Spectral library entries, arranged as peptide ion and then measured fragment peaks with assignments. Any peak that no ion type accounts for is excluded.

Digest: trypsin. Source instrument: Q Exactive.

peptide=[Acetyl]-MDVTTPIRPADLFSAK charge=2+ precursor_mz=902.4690
120.081 Th / 70 = immonium F
129.102 Th / 86 = y1-H2O
130.086 Th / 67 = y1-NH3
146.064 Th / 23 = a1
147.113 Th / 83 = y1
174.058 Th / 59 = b1
187.108 Th / 42 = internal-DV-CO
200.139 Th / 16 = y2-H2O
201.123 Th / 28 = y2-NH3
215.102 Th / 13 = internal-DV
218.150 Th / 66 = y2
289.085 Th / 100 = b2
298.140 Th / 46 = internal-DVT-H2O
305.182 Th / 91 = y3
316.150 Th / 20 = internal-DVT
360.159 Th / 48 = a3
388.153 Th / 58 = b3
452.250 Th / 27 = y4
471.191 Th / 55 = b4-H2O
489.202 Th / 34 = b4
565.335 Th / 38 = y5
572.239 Th / 30 = b5-H2O
607.850 Th / 19 = y11(2+)
650.363 Th / 33 = internal-PIRPAD
758.430 Th / 12 = y14(2+)
758.934 Th / 13 = y14(2+) 13C
848.446 Th / 15 = y8
956.489 Th / 12 = b8
1197.668 Th / 12 = y11-NH3
1214.691 Th / 60 = y11
1239.603 Th / 83 = b11
1315.747 Th / 18 = y12
1352.691 Th / 23 = b12
1416.780 Th / 29 = y13
Conf.: 99%

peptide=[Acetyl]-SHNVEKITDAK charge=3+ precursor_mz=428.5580
129.102 Th / 100 = y1-H2O
130.050 Th / 4 = b1
130.086 Th / 28 = y1-NH3
147.113 Th / 32 = y1
186.124 Th / 6 = internal-NV-CO
200.139 Th / 9 = y2-H2O
201.124 Th / 6 = y2-NH3
214.119 Th / 4 = internal-NV
217.081 Th / 9 = internal-TD
218.150 Th / 68 = y2
239.113 Th / 4 = a2
249.099 Th / 13 = b2-H2O
252.108 Th / 8 = internal-HN
267.109 Th / 28 = b2
288.119 Th / 3 = internal-TDA
330.165 Th / 5 = internal-ITD
333.175 Th / 14 = y3
343.162 Th / 4 = internal-NVE
353.155 Th / 5 = a3
363.140 Th / 8 = b3-H2O
381.152 Th / 53 = b3
416.214 Th / 5 = y4-H2O
434.225 Th / 24 = y4
452.226 Th / 10 = a4
480.220 Th / 33 = b4
547.310 Th / 14 = y5
609.263 Th / 19 = b5
675.402 Th / 3 = y6
Conf.: 99%